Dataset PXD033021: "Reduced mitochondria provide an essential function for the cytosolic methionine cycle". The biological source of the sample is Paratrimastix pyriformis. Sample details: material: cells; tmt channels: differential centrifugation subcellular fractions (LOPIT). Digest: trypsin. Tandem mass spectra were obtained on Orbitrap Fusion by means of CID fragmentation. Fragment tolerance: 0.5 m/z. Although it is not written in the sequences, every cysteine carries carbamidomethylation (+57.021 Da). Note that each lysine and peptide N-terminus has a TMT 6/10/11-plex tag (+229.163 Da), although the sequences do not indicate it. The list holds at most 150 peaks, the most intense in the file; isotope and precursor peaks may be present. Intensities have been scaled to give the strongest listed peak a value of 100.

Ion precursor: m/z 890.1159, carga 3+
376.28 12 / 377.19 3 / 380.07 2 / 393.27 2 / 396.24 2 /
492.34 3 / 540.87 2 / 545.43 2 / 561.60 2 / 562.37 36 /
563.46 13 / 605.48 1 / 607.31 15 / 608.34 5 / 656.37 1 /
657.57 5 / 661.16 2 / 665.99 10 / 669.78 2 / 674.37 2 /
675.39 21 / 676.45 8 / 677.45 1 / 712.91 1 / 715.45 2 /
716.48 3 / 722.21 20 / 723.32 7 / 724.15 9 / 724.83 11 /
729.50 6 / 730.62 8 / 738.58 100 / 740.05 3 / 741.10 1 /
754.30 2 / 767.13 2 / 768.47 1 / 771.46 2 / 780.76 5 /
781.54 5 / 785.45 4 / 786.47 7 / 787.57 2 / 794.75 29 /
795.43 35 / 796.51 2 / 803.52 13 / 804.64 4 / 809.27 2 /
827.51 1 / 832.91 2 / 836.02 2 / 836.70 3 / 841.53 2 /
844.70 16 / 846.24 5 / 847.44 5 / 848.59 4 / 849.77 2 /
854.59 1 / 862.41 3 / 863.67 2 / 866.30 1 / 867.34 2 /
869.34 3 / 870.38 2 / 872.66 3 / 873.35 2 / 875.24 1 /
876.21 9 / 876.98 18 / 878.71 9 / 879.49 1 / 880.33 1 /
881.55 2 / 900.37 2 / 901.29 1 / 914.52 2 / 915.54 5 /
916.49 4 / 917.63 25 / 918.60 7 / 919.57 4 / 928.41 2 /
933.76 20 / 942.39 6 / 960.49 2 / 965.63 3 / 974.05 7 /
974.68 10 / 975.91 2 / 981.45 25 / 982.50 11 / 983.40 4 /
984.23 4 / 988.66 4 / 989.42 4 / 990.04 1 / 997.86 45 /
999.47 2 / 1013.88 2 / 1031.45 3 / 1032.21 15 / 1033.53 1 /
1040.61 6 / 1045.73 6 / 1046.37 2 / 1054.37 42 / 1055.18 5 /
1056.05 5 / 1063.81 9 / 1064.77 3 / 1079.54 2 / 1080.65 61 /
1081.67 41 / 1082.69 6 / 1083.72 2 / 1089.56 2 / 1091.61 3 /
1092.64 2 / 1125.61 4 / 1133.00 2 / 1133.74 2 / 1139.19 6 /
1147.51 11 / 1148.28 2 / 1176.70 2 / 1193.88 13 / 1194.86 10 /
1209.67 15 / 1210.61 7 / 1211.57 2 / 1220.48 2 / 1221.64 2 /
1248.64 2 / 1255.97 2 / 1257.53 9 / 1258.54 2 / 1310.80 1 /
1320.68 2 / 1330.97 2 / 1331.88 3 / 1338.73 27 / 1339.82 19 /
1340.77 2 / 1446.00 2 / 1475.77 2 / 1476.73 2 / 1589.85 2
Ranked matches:
1. YVDDSGDVEEHIYNQIWK 99%
Error: +1.4 ppm
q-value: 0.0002
Protein match: 6-deoxyerythronolide-B synthase EryA1 (PAPYR_2110, A0ABQ8UUU9)
Position in protein: 3732-3749
Precursor neutral mass: 2667.326 Da
Stretches of unproven order: S5-D7, V8-E9
Identified fragments: {"376.28": "y1+", "562.37": "y2+", "675.39": "y3+", "803.52": "y4+", "917.63": "y5+", "1080.65": "y6+", "1193.88": "y7+", "665.99": "y8++", "730.62": "y9++", "844.70": "y11++", "974.05": "y14++", "393.27": "b1+", "492.34": "b2+", "607.31": "b3+", "981.45": "b7+", "1209.67": "b9+", "1338.73": "b10+", "1475.77": "b11+", "738.58": "b11++", "876.21": "b13++", "933.76": "b14++", "997.86": "b15++", "1054.37": "b16++", "1147.51": "b17++", "1176.70": "y7-NH3+", "722.21": "b4+ or y9-NH3++", "794.75": "b12++ or y10++", "377.19": "y1+ isotope", "563.46": "y2+ isotope", "608.34": "b3+ isotope", "676.45": "y3+ isotope", "804.64": "y4+ isotope", "918.60": "y5+ isotope", "982.50": "b7+ isotope", "1081.67": "y6+ isotope", "1194.86": "y7+ isotope", "1210.61": "b9+ isotope", "1339.82": "b10+ isotope", "1476.73": "b11+ isotope"}